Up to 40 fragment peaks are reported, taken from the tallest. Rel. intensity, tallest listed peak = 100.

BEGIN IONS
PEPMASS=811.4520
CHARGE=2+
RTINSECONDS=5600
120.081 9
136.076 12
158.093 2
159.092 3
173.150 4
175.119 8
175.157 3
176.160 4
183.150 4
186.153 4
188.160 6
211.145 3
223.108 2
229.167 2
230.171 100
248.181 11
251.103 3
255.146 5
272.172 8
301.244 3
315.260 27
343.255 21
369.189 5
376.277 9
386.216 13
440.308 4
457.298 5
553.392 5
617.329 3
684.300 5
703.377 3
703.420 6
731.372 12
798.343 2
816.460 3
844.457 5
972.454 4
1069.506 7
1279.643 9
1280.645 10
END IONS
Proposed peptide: [TMT6plex]-IPLPPSWTDNPR (prob. 99%)
Molecular formula: C72[13C]4H117N18[15N]O20
Calculated monoisotopic mass: 1620.8827 Da
Matched intensity: 67%
Bond coverage: 7 of 11
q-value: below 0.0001
Measured neutral mass: 1620.889 Da
Residues whose order the peaks leave open: P5-D9
Peak assignments: intact tag 230.171 | a1 315.260 | b1 343.255 | y3 386.216 | y11 isotope 1280.645 | y11 1279.643 | y1 175.119 | y2 272.172 | y9 1069.506 | y3-NH3 369.189 | b3 553.392 | y2-NH3 255.146 | int(PPSWTD) 684.300 | y8 972.454 | b2 440.308 | immonium W 159.092 | y1-NH3 158.093

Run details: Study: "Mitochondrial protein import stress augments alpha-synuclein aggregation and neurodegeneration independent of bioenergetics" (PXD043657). The sample was prepared from Mus musculus. Triton X-100 insoluble spinal cord fraction, EasyPep trypsin/Lys-C digestion, TMT labelling, pooled, high-pH reversed-phase fractionation into 8 fractions, 135 min nanoLC gradient, Orbitrap Fusion Lumos, MS2 at 50k resolution. The sample: material: spinal cord, Triton X-100 insoluble fraction; extract: 0.5% Triton X-100 insoluble fraction. Digestion protease: trypsin. MS/MS acquired on Orbitrap Fusion Lumos.